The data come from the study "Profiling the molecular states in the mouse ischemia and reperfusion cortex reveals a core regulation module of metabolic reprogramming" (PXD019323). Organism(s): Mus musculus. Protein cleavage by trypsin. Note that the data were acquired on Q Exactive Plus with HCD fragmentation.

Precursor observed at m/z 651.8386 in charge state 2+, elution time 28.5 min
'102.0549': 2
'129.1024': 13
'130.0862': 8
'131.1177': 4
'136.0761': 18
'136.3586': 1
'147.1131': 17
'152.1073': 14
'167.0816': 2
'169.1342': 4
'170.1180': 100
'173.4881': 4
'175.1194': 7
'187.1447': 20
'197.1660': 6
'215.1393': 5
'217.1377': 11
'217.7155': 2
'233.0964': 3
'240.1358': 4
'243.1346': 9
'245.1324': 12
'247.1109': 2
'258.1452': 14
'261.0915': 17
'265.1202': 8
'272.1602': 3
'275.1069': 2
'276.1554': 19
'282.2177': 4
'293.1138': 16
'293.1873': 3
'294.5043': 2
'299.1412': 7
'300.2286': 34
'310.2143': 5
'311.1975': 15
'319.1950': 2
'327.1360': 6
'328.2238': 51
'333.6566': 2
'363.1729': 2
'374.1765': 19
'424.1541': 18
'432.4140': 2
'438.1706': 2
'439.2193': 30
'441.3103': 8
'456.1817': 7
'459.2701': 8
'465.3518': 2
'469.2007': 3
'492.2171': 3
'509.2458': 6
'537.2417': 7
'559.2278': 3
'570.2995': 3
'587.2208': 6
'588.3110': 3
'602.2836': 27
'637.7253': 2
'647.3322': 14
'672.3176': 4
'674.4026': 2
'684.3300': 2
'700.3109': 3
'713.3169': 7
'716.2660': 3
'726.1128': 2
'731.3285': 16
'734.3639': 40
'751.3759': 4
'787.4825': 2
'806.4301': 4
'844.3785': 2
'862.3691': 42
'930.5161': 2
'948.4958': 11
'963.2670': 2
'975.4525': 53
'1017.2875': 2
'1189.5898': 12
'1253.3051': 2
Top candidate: LK[hydroxyisobutyryl]IMEYYEK (0.90)
Modifications: hydroxyisobutyrylation on K2; Formula: C61H95N11O18S; Share of listed intensity explained: 60%; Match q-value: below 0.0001; Precursor neutral mass: 1301.663 Da
Peaks accounted for:
  102.0549 imm(E)
  129.1024 y1-H2O
  130.0862 y1-NH3
  136.0761 imm(Y)
  147.1131 y1
  217.1377 int. IM-CO
  233.0964 int. ME-CO
  245.1324 int. IM
  258.1452 y2-H2O
  261.0915 int. ME
  265.1202 int. EY-CO
  276.1554 y2
  293.1138 int. EY
  299.1412 int. YY-CO
  300.2286 a2
  310.2143 b2-H2O
  311.1975 b2-NH3
  327.1360 int. YY
  328.2238 b2
  374.1765 int. IME
  424.1541 int. MEY
  439.2193 y3
  441.3103 b3
  537.2417 int. IMEY
  587.2208 int. MEYY
  588.3110 int. K[hydroxyisobutyryl]IME
  602.2836 y4
  713.3169 y5-H2O
  731.3285 y5
  862.3691 y6
  975.4525 y7
  1189.5898 y8